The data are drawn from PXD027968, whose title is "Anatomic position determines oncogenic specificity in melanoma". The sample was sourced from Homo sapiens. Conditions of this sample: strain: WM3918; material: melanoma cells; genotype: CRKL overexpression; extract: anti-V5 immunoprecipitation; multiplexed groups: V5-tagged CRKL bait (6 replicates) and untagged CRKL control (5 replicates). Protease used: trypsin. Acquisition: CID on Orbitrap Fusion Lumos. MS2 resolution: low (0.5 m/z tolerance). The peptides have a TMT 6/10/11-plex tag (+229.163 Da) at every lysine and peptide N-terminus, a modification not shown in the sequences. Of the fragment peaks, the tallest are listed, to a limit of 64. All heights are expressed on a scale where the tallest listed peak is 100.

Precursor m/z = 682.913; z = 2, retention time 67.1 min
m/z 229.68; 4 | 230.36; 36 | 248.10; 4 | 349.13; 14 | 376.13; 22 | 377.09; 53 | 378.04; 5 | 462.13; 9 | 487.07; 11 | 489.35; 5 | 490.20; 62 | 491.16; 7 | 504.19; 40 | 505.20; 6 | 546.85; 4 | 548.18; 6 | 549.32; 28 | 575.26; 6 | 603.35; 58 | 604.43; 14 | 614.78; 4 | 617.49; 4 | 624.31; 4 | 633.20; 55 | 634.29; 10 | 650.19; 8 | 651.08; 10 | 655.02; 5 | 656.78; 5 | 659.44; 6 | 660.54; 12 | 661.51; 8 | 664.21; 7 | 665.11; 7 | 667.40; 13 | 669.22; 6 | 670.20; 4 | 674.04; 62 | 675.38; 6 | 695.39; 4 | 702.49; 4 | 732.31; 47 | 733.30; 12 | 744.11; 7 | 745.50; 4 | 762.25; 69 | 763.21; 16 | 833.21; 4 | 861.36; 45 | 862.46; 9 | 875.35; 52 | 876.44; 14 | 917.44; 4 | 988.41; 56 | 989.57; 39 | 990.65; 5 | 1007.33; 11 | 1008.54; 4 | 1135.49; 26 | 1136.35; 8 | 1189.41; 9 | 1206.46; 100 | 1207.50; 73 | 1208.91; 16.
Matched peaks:
mz,ion
376.13,y1+
504.19,y2+
633.20,y3+
762.25,y4+
875.35,y5+
988.41,y6+
377.09,b1+
490.20,b2+
603.35,b3+
732.31,b4+
861.36,b5+
349.13,a1+
462.13,a2+
575.26,a3+
674.04,prec-H2O++
378.04,b1+ isotope
491.16,b2+ isotope
505.20,y2+ isotope
604.43,b3+ isotope
634.29,y3+ isotope
733.30,b4+ isotope
763.21,y4+ isotope
862.46,b5+ isotope
876.44,y5+ isotope
989.57,y6+ isotope
Likeliest peptide: FLIEEQK
Chance of being right: 99%
Modifications: only the fixed ones
Molecular formula: C58[13C]8H107N11[15N]2O17
Bonds covered: 6 of 6
Cleavage: one end was not made by the enzyme
Order not fixed by the main ion series: none